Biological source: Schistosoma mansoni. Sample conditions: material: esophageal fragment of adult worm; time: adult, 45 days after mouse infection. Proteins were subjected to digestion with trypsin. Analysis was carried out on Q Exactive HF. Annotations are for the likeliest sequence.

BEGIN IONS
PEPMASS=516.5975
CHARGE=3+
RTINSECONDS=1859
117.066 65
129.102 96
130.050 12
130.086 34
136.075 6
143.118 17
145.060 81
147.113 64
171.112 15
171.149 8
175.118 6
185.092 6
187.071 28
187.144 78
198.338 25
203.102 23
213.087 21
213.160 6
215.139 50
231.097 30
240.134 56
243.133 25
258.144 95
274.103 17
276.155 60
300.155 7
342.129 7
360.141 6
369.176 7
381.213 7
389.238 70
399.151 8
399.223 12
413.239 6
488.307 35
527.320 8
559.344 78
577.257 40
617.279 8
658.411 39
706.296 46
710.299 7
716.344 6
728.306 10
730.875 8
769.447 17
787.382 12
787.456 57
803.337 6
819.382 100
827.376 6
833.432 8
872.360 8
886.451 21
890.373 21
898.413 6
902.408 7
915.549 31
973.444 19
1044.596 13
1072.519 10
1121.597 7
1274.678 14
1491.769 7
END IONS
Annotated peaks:
117.066: a2
129.102: y1-H2O
130.086: y1-NH3
143.118: internal VA-CO
145.060: b2
147.113: y1
171.112: internal VA
187.071: internal GE
203.102: internal ET-CO
213.087: internal ET-H2O
213.160: internal VI
215.139: internal IE-CO
231.097: internal ET
243.133: internal IE
258.144: y2-H2O
274.103: b3
276.155: y2
300.155: internal EVA
342.129: internal ETE-H2O
360.141: internal ETE
389.238: y3
399.223: internal EVAV
413.239: internal AVIE
488.307: y4
559.344: y5
658.411: y6
730.875: y13^2
769.447: y7-H2O
787.456: y7
872.360: b8-H2O
890.373: b8
915.549: y8
1044.596: y9
1274.678: y11
Peptide call: SGETEEKEVAVIEK - 0.99
Mods: none
Formula: C65H110N16O27
Error: -1.3 ppm
Share of listed intensity explained: 68%
Cleavages seen: 12 of 13
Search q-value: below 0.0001
Protein: cAMP-dependent protein kinase type II regulatory subunit (G4LV34)